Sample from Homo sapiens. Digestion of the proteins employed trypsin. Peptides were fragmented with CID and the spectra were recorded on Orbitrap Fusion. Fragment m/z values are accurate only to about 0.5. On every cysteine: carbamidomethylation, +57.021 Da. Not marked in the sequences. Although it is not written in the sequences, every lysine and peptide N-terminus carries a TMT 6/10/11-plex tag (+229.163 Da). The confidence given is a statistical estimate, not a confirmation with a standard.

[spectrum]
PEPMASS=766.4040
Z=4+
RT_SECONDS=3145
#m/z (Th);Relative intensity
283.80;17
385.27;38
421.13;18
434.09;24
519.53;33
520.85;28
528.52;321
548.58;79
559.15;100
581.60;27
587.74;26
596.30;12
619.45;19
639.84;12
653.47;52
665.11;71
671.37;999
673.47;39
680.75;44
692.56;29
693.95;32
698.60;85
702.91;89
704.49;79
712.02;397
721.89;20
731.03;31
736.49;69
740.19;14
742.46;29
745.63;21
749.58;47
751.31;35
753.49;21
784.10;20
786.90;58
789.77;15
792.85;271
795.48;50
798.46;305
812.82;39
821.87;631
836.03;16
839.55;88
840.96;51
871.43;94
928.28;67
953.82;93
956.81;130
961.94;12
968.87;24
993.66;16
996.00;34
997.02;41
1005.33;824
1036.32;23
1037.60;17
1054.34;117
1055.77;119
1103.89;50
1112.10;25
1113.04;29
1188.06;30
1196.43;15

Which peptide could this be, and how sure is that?
GATVLPANTPGNVGSGKDQCCSGK
ID confidence: 99%

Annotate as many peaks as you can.
671.37	b5
1005.33	y15++
821.87	y11++
798.46	y19+++
792.85	y10++
956.81	y14++
1055.77	y16++
1054.34	b9
871.43	y12++
953.82	b8
839.55	b7
731.03	b14-H2O++
1112.10	b19++

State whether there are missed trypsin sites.
1; cleavage was missed after K17.

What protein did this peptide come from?
Oxysterol-binding protein 1 (OSBP, P22059), residues 324 to 347.

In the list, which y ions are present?
y10, y11, y12, y14, y15, y16 and y19.